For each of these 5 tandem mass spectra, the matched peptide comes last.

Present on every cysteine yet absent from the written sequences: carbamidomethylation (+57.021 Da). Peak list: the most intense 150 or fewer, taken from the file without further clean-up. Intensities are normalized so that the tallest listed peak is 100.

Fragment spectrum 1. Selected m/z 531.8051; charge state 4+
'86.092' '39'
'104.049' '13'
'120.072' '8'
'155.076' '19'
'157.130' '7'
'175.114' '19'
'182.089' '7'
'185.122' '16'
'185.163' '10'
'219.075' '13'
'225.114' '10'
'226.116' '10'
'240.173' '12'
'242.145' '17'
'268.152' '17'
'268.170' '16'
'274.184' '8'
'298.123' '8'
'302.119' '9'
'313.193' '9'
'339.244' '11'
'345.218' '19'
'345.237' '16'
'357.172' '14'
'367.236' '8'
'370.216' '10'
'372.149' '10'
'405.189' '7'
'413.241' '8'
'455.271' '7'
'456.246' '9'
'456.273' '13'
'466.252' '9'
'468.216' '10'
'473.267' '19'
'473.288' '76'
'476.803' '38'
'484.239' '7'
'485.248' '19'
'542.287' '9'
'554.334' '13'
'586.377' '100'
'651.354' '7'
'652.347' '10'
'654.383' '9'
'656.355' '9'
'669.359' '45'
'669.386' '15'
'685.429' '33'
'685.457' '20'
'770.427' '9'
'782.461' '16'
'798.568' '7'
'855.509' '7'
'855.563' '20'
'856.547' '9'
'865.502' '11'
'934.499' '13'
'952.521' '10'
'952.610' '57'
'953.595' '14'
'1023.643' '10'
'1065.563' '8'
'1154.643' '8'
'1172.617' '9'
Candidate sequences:
1. LALQQDLTSMAPGLVIQAVR [90%]
Calculated mass: 2123.1773 Da
Peak identities: {"268.170": "int. PGL", "274.184": "y2+", "345.218": "y3+", "367.236": "int. PGLV", "473.288": "y4+", "476.803": "y9++", "554.334": "b5+", "586.377": "y5+", "651.354": "b6-H2O+", "652.347": "b6-NH3+", "669.359": "b6+", "685.429": "y6+", "782.461": "b7+", "855.563": "y8+", "952.521": "b9-H2O+", "952.610": "y9+", "1023.643": "y10+", "1172.617": "b11+"}

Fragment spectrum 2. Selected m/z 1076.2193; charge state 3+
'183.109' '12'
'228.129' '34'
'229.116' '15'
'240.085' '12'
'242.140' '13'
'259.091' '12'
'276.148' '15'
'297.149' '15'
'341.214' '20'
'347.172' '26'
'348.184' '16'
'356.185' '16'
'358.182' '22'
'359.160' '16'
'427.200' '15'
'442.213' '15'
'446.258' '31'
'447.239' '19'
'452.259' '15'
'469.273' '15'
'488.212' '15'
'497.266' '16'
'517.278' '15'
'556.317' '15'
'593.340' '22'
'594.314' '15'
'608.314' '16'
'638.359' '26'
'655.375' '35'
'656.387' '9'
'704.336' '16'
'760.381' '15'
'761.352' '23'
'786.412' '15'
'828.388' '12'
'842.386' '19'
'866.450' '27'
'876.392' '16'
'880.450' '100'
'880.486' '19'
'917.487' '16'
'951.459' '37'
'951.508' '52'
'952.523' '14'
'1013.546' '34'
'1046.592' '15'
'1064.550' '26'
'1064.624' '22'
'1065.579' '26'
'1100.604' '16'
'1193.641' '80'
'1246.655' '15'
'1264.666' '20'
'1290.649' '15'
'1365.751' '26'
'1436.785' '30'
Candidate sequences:
1. LNLQSVTEQSSLDDFLATAELAGTEFVAEK [90%]
Calculated mass: 3225.5929 Da
Peak identities: {"341.214": "b3+", "359.160": "int. TEQ", "446.258": "y4+", "452.259": "b4-NH3+", "469.273": "b4+", "556.317": "b5+", "593.340": "y5+", "638.359": "b6-NH3+", "655.375": "b6+", "880.450": "y8+", "1013.546": "b9+", "1064.550": "y10+", "1246.655": "y12-H2O+", "1264.666": "y12+"}

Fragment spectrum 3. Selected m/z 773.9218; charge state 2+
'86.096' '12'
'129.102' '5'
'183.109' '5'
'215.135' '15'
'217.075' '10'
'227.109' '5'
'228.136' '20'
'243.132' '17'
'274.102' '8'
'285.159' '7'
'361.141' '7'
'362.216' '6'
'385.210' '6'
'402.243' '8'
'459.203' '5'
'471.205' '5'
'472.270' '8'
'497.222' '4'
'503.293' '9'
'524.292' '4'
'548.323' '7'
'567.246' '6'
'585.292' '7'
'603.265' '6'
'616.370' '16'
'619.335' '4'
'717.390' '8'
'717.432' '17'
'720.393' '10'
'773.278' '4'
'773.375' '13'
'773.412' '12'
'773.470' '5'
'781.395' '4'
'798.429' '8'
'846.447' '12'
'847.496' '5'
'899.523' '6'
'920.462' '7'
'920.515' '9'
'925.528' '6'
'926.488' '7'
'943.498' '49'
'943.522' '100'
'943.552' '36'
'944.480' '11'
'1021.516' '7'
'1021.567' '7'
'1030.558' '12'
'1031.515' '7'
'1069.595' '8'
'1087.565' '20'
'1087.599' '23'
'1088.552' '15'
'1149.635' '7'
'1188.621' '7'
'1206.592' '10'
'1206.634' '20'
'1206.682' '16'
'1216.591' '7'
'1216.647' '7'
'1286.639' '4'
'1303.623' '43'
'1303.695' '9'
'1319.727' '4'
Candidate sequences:
1. GVAIGQTSLTASVTNK [90%]
Calculated mass: 1545.8362 Da
Peak identities: {"86.096": "L/I immonium", "129.102": "a2+", "228.136": "b3+", "619.335": "y6+", "720.393": "y7+", "920.515": "y9+", "1021.567": "y10+", "1149.635": "y11+", "1188.621": "y12-H2O+", "1206.634": "y12+", "1319.727": "y13+"}

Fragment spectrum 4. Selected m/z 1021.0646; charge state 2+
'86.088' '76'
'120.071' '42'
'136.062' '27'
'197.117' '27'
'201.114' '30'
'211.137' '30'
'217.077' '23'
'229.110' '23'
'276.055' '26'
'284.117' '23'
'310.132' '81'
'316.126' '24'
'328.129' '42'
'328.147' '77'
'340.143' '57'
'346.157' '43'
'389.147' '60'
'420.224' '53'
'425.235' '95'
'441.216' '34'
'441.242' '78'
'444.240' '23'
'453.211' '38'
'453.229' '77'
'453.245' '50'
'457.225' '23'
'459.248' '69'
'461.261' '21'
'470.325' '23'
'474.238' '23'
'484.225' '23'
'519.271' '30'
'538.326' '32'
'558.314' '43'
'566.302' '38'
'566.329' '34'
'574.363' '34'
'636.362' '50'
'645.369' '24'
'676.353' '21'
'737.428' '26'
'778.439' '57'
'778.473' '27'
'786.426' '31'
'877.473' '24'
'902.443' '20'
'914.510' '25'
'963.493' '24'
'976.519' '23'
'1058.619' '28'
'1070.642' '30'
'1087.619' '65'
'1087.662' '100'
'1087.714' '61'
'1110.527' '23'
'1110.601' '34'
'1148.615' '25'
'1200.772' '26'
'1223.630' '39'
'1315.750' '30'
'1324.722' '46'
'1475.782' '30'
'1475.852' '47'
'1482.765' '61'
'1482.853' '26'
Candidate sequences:
1. [-17.0265]-QLDLLCDIPLVGFINSLK [90%]
Calculated mass: 2040.0966 Da
Peak identities: {"340.143": "b3+", "425.235": "a4+", "444.240": "y4-NH3+", "453.229": "b4+", "461.261": "y4+", "574.363": "y5+", "778.439": "y7+", "786.426": "y14-NH3++", "1087.662": "y10+", "1315.750": "y12+", "1475.782": "y13+"}

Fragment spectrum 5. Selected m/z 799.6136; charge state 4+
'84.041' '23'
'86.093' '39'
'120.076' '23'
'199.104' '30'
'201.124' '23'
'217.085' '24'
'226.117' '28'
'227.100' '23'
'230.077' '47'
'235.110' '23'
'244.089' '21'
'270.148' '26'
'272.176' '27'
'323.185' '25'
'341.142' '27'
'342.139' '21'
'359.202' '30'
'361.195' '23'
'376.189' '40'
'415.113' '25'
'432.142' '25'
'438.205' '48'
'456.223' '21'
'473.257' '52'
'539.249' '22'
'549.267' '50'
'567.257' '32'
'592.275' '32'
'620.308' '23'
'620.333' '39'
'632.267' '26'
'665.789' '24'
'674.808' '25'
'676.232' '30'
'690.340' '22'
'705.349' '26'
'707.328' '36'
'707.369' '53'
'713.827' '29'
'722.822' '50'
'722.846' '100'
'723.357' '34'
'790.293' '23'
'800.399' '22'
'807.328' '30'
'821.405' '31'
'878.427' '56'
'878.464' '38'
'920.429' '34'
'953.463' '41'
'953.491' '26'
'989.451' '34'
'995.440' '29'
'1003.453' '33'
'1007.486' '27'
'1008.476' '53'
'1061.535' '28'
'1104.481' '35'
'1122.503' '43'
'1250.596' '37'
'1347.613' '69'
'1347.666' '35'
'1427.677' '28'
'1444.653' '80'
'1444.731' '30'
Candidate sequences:
1. DNSDFDLLTVSETANEPPQDEGNSFNSPR [90%]
Calculated mass: 3194.3912 Da
Peak identities: {"230.077": "b2+", "272.176": "y2+", "359.202": "y3+", "415.113": "b4-NH3+", "432.142": "b4+", "438.205": "int. NEPP", "456.223": "y4-NH3+", "473.257": "y4+", "620.308": "y5+", "665.789": "y12-NH3++", "676.232": "b6-H2O+", "690.340": "y6-NH3+", "707.369": "y6+", "713.827": "y13-H2O++", "722.822": "y13++", "790.293": "b7-NH3+", "807.328": "b7+", "821.405": "y7+", "878.427": "y8+", "920.429": "b8+", "989.451": "y9-H2O+", "1003.453": "b9-H2O+", "1007.486": "y9+", "1104.481": "y10-H2O+", "1122.503": "y10+", "1347.613": "y12+", "1444.653": "y13+"}

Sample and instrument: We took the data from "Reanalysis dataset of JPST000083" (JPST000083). Sampled organism(s): Homo sapiens. enzyme=trypsin. Measured on TripleTOF 5600.